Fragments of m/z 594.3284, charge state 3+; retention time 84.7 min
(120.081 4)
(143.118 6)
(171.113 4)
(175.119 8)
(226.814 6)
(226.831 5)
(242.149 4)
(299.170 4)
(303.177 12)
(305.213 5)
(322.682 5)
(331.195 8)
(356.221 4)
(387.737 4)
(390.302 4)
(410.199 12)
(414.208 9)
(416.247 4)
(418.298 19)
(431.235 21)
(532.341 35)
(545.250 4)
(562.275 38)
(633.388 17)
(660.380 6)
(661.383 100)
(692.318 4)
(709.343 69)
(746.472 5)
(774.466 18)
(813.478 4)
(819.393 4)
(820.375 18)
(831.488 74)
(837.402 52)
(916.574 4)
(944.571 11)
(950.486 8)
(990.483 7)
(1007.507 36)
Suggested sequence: (tmtpro)-LNELGLQFMQGAR (secure, 99%)
Mods: a TMTpro tag on the N-terminus; Theoretical neutral mass: 1779.9626 Da; Error: +0.4 ppm; Explained intensity: 91%; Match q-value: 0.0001; Observed mass: 1779.963 Da; Order not shown by the fragments: G11-A12
Annotated peaks: 661.38 [b_3], 831.49 [b_5], 709.34 [y_6], 837.40 [y_7], 562.28 [y_5], 1007.51 [y_9], 532.34 [b_2], 431.24 [y_4], 418.30 [b_1], 774.47 [b_4], 820.38 [y_7-NH3], 633.39 [a_3], 303.18 [y_3], 944.57 [b_6], 414.21 [y_4-NH3], 950.49 [y_8], 175.12 [y_1], 990.48 [y_9-NH3], 143.12 [int LG-CO], 746.47 [a_4], 305.21 [intact tag], 120.08 [Imm-F], 242.15 [int LQ], 171.11 [int LG], 692.32 [y_6-NH3], 299.17 [int GLQ], 916.57 [a_6], 390.30 [a_1], 545.25 [y_5-NH3], 813.48 [b_5-H2O]

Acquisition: Protease: trypsin. The instrument was Orbitrap Fusion Lumos.